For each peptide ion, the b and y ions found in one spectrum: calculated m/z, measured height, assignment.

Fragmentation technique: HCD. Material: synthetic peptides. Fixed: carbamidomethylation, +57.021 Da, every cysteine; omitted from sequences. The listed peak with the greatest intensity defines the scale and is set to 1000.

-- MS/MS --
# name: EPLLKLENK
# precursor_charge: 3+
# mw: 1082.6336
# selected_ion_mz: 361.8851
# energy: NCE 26
MZ rel_int label
147.113 121 y1
227.103 7 b2
252.145 41 y4^2
261.156 396 y2
316.192 739 y5^2
372.734 889 y6^2
390.198 192 y3
429.276 645 y7^2
477.803 94 y8^2
503.282 1000 y4
631.377 668 y5
744.461 175 y6
857.545 6 y7

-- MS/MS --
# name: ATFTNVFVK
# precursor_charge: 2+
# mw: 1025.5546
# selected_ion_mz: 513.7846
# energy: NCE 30
MZ rel_int label
147.113 222 y1
173.092 371 b2
246.181 106 y2
393.250 218 y3
427.742 130 y7^2
492.318 84 y4
606.361 333 y5
707.409 867 y6
854.477 1000 y7
955.525 68 y8

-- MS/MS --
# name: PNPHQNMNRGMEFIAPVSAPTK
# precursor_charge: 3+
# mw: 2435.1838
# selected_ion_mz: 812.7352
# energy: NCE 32
MZ rel_int label
147.113 670 y1
212.103 715 b2
248.160 281 y2
345.213 1000 y3
416.250 240 y4
503.282 344 y5
699.404 377 y7
770.441 308 y8
777.340 324 b13^2
869.401 230 b15^2
995.995 610 y18^2
1064.525 280 y19^2

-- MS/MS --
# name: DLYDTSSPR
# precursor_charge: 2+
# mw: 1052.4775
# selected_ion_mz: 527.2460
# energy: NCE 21
MZ rel_int label
175.119 6 y1
229.118 602 b2
272.172 84 y2
359.204 103 y3
392.182 138 b3
413.190 341 y7^2
446.236 182 y4
469.733 24 y8^2
507.209 63 b4
547.283 274 y5
608.256 76 b5
662.310 691 y6
695.288 20 b6
782.320 10 b7
825.374 1000 y7

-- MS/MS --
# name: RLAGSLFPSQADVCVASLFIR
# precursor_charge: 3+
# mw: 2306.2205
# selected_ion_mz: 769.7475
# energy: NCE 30
MZ rel_int label
175.119 434 y1
288.203 222 y2
435.271 157 y3
483.266 124 y8^2
529.293 130 b10^2
548.355 82 y4
564.812 137 b11^2
622.325 94 b12^2
635.388 372 y5
706.425 707 y6
805.493 703 y7
965.524 1000 y8
1057.579 146 b10
1064.592 285 y9
1179.619 326 y10
1243.643 258 b12
1250.656 363 y11

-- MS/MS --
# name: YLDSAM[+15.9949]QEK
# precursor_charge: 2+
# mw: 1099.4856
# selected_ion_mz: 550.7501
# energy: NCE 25
MZ rel_int label
147.113 17 y1
276.155 9 y2
277.155 314 b2
355.163 3 y6^2
392.182 85 b3
404.214 18 y3
412.676 11 y7^2
469.218 32 y8^2
479.214 13 b4
550.251 5 b5
551.249 191 y4
622.286 60 y5
697.286 4 b6
709.319 163 y6
824.345 1000 y7
825.345 251 b7
937.430 120 y8
954.387 9 b8

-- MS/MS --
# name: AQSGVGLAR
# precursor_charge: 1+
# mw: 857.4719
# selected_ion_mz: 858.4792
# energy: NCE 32
MZ rel_int label
175.119 1000 y1
200.103 186 b2
246.156 119 y2
287.135 94 b3
344.156 184 b4
416.262 114 y4
443.225 158 b5
500.246 97 b6
572.352 114 y6
613.330 182 b7
659.383 127 y7
684.367 75 b8

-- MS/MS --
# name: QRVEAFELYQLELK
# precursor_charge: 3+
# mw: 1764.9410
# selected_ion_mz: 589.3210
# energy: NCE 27
MZ rel_int label
147.113 119 y1
260.197 159 y2
292.661 55 b5^2
315.695 16 y5^2
366.195 84 b6^2
389.239 90 y3
397.226 151 y6^2
430.717 350 b7^2
453.768 102 y7^2
487.259 125 b8^2
502.324 310 y4
513.278 135 b4
568.790 54 b9^2
584.315 525 b5
630.382 456 y5
632.820 48 b10^2
689.362 56 b11^2
731.383 459 b6
793.445 950 y6
860.426 1000 b7
906.529 490 y7
973.510 395 b8
1035.572 220 y8
1136.573 55 b9

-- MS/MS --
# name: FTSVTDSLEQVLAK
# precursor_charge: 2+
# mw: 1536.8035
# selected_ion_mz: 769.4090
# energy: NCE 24
MZ rel_int label
147.113 79 y1
218.150 218 y2
249.123 393 b2
331.234 194 y3
336.155 107 b3
430.302 86 y4
435.224 96 b4
444.263 3 y8^2
536.271 76 b5
552.301 77 y10^2
558.361 93 y5
601.835 22 y11^2
645.351 84 y12^2
651.298 58 b6
687.404 215 y6
695.875 53 y13^2
738.330 20 b7
800.488 128 y7
851.415 18 b8
887.520 246 y8
980.457 13 b9
1002.547 397 y9
1103.594 1000 y10
1108.516 22 b10
1202.663 150 y11
1207.584 41 b11
1289.695 446 y12
1320.668 26 b12
1390.742 24 y13
1391.705 23 b13

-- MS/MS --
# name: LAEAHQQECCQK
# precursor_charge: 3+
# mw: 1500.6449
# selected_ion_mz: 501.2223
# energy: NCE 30
MZ rel_int label
147.113 79 y1
185.128 171 b2
435.202 41 y3
559.229 193 y8^2
594.748 176 y9^2
595.233 178 y4
659.269 451 y10^2
694.788 1000 y11^2
724.275 39 y5
852.334 76 y6
980.392 107 y7

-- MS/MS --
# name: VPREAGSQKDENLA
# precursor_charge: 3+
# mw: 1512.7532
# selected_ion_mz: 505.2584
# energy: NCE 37
MZ rel_int label
197.128 25 b2
203.139 211 y2
305.669 31 b6^2
353.230 69 b3
413.214 41 b8^2
477.262 108 b9^2
482.272 100 b4
534.775 720 b10^2
553.309 186 b5
599.297 583 b11^2
610.331 313 b6
656.318 1000 b12^2
689.346 37 y6
697.363 351 b7
707.850 54 y13^2
712.860 54 b13^2
825.421 879 b8
953.516 172 b9
1068.543 80 b10
1197.586 41 b11

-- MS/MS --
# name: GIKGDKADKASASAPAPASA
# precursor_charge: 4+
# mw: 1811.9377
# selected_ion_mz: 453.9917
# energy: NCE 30
MZ rel_int label
171.113 21 b2
177.087 651 y2
345.177 116 y4
410.554 26 b13^3
434.233 132 b14^3
457.259 96 b9^2
466.584 230 b15^3
471.256 41 b5
490.263 170 b16^3
492.777 32 b10^2
513.267 44 y6
522.614 64 b17^3
536.293 50 b11^2
571.812 84 b12^2
599.351 40 b6
615.328 145 b13^2
650.846 908 b14^2
699.373 151 b15^2
734.891 1000 b16^2
785.415 41 b8